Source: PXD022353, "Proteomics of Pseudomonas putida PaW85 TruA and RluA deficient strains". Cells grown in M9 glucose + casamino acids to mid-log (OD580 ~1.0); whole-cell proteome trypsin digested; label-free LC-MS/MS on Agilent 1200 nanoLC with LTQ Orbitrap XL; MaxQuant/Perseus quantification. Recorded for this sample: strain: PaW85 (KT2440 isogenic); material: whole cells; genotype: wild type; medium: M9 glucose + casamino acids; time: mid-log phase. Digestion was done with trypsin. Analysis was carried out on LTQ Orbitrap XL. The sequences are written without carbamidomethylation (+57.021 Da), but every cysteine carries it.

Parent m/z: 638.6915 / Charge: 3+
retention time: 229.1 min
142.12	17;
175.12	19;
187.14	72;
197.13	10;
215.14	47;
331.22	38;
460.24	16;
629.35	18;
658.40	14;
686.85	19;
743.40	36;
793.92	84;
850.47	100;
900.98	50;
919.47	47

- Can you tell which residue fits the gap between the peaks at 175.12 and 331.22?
  The difference is 156.10, which corresponds to arginine (R), residue mass 156.10.

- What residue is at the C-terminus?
  R, that is, arginine.

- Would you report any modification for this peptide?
  No, nothing to report.

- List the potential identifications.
  ITITLDEELLDVIDRR
P(correct): 99%

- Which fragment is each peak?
  175.12 -> y1, 187.14 -> a2, 197.13 -> b2-H2O, 215.14 -> b2, 331.22 -> y2, 629.35 -> y10++, 658.40 -> y5, 686.85 -> y11++, 743.40 -> y12++, 793.92 -> y13++, 850.47 -> y14++, 900.98 -> y15++

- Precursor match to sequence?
  m/z (calc) = 638.6896; error = +3.0 ppm.

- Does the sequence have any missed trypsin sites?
  1, C-terminal to R15.

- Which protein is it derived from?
  Putative nickel-responsive regulator (PP_3341, Q88HL5), residues 4 to 19.

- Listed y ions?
  y1, y2, y5, y10, y11, y12, y13, y14 and y15.